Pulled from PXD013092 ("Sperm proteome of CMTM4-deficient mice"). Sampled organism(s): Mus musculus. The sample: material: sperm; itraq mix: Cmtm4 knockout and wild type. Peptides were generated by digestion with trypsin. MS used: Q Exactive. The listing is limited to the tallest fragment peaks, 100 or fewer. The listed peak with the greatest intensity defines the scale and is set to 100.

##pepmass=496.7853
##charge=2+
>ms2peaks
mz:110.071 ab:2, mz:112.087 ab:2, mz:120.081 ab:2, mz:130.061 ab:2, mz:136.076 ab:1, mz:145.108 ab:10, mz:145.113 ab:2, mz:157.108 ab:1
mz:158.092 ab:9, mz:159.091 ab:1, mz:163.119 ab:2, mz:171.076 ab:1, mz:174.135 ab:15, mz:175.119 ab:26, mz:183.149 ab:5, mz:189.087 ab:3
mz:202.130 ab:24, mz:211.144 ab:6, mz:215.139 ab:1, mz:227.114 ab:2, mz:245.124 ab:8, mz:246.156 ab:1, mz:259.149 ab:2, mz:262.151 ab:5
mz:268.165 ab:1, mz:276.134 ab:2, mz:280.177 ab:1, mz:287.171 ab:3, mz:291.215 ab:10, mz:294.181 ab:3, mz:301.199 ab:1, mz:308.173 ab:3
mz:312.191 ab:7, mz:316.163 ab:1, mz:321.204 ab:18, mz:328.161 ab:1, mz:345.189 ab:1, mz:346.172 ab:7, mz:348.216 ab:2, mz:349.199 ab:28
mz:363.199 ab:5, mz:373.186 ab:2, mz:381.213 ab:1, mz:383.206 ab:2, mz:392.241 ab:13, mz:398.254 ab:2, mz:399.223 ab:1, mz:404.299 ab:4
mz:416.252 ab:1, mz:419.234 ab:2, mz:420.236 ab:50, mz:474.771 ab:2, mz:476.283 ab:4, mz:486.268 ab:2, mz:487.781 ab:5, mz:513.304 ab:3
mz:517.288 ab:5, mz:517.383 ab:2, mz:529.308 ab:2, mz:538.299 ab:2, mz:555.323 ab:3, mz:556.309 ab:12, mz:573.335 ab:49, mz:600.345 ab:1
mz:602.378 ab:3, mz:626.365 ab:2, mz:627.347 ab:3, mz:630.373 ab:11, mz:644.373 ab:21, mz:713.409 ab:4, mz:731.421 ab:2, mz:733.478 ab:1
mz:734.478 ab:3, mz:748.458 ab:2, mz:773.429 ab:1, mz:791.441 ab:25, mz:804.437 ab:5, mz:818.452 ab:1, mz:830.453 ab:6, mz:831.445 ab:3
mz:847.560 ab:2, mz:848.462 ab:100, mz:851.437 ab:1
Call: [+144.1021]-GFAPLTSR (prob. 0.99)
PTMs: an iTRAQ 4-plex tag on the N-terminus
Monoisotopic mass: 991.5573 Da
Mass error: -1.2 ppm
Share of listed intensity explained: 68%
Cleavages seen: 7 of 7
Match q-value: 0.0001
Measured neutral mass: 991.556 Da
Specificity: one end was not made by the enzyme
Order taken from the database: none
Peak annotations: Imm-R-NH3 = 112.087; Imm-F = 120.081; tag ion = 145.108; y1-H2O = 157.108; y1-NH3 = 158.092; int(TS-H2O) = 171.076; a1 = 174.135; y1 = 175.119; int(PL-CO) = 183.149; int(TS) = 189.087; b1 = 202.130; int(PL) = 211.144; int(LT) = 215.139; y2-NH3 = 245.124; y2 = 262.151; y5^2 = 287.171; int(PLT-H2O) = 294.181; int(PLT) = 312.191; int(FAP) = 316.163; a2 = 321.204; y3-H2O = 345.189; y3-NH3 = 346.172; b2 = 349.199; y3 = 363.199; a3 = 392.241; int(PLTS) = 399.223; b3 = 420.236; y4 = 476.283; parent-H2O^2 = 487.781; b4 = 517.288; y5-H2O = 555.323; y5-NH3 = 556.309; y5 = 573.335; a5 = 602.378; y6-H2O = 626.365; y6-NH3 = 627.347; b5 = 630.373; y6 = 644.373; b6-H2O = 713.409; b6 = 731.421; y7-H2O = 773.429; y7 = 791.441; b7 = 818.452